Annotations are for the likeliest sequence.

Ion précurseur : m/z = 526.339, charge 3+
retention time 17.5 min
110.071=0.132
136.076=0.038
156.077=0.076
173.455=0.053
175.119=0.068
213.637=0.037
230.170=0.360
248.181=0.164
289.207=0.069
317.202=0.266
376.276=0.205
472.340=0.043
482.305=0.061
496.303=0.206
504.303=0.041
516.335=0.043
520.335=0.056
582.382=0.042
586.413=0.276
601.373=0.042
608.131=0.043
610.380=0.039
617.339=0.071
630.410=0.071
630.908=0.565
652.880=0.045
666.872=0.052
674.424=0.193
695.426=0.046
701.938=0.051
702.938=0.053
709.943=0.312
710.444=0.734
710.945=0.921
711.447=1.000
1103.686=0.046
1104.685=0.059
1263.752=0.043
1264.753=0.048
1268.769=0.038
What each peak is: y1 (376.276), y3 (586.413), y4++ (472.340), y6++ (582.382), y7++ (630.908), b1 (317.202), b5++ (496.303), b7++ (601.373), a1 (289.207), precursor-H2O+++ (520.335), imm(Y) (136.076), whole tag (230.170)
Rank 1: [+229.1629]-SPGYK[+229.1629]PIK[+229.1629], 99%
PTMs: a TMT 6/10/11-plex tag on the N-terminus, a TMT 6/10/11-plex tag on K5 and a TMT 6/10/11-plex tag on K8 | Calculated mass: 1575.9957 Da | Matched intensity: 32% | Cleavages seen: 5 of 7 | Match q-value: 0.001 | Protein: Cilia- and flagella-associated protein 52 (CFAP52, Q8N1V2) | Residues: 278-285

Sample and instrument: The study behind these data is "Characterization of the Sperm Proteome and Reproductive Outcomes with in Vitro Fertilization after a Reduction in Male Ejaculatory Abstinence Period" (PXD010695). The sample was taken from Homo sapiens. Sample details: material: sperm from semen; clinical group: normal. Protein cleavage by trypsin. MS2 spectra: HCD, acquired on Orbitrap Fusion.